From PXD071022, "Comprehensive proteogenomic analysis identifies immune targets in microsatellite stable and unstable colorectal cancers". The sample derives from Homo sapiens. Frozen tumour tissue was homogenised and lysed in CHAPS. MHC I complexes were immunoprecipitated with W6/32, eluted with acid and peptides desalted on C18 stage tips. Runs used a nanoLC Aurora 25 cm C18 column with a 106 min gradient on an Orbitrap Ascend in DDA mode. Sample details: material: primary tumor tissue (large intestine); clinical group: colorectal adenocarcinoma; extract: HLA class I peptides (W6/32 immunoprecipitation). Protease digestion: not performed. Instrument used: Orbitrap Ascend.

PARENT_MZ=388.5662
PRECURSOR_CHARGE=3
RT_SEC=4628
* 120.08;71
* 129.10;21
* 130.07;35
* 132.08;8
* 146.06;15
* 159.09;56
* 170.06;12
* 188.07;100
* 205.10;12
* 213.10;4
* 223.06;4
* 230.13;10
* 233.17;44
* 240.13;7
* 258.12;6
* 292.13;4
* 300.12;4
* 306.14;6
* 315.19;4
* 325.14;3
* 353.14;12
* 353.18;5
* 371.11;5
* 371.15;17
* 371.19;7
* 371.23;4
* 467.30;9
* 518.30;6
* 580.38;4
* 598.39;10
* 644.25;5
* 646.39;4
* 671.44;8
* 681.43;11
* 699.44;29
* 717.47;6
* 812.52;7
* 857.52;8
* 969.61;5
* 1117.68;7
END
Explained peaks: imm F 120.08, imm W 159.09, y1 205.10, a2 233.17, y2 306.14, b5-NH3^2 315.19, int(IKE) 371.23, b4 518.30, b5 646.39
Top candidate: FIKEKVLTW
Match confidence: 99%
Mods: none
Formula: C58H90N12O13
Share of listed intensity explained: 35%
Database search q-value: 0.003
Protein match: Collagen alpha-1(XII) chain (COL12A1, Q99715)
Taxon: Homo sapiens
Precursor neutral mass: 1162.677 Da
Order taken from the database: F1-E4, V6-L7